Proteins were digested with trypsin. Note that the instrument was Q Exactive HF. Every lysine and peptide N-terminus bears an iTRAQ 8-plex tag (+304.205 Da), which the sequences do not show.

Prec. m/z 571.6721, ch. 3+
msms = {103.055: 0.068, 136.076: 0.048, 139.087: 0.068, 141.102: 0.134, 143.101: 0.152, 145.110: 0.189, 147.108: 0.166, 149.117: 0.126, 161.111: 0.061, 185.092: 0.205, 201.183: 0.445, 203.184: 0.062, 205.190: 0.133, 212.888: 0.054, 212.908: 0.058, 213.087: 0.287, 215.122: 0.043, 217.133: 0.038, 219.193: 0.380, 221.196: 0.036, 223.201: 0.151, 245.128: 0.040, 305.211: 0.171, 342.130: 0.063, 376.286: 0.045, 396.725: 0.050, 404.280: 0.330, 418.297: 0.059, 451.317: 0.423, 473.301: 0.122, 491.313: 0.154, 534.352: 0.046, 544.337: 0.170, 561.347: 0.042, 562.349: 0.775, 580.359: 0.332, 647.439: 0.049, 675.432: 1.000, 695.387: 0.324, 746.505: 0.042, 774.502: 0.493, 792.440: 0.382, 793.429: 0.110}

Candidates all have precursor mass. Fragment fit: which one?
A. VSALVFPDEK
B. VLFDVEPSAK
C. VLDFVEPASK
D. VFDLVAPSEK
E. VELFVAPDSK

Chosen: A (VSALVFPDEK). b and y ions with a match: 10 for A, 2 for B, 2 for C, 3 for D and 2 for E.

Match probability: 0.99
Identified fragments: internal-PD-CO 185.09 | internal-PD 213.09 | internal-FP-CO 217.13 | internal-FP 245.13 | tag ion 305.21 | internal-PDE 342.13 | a1+ 376.29 | y4++ 396.73 | b1+ 404.28 | y1+ 451.32 | b2-H2O+ 473.30 | b2+ 491.31 | a3+ 534.35 | b3-H2O+ 544.34 | b3+ 562.35 | y2+ 580.36 | a4+ 647.44 | b4+ 675.43 | y3+ 695.39 | a5+ 746.51 | b5+ 774.50 | y4+ 792.44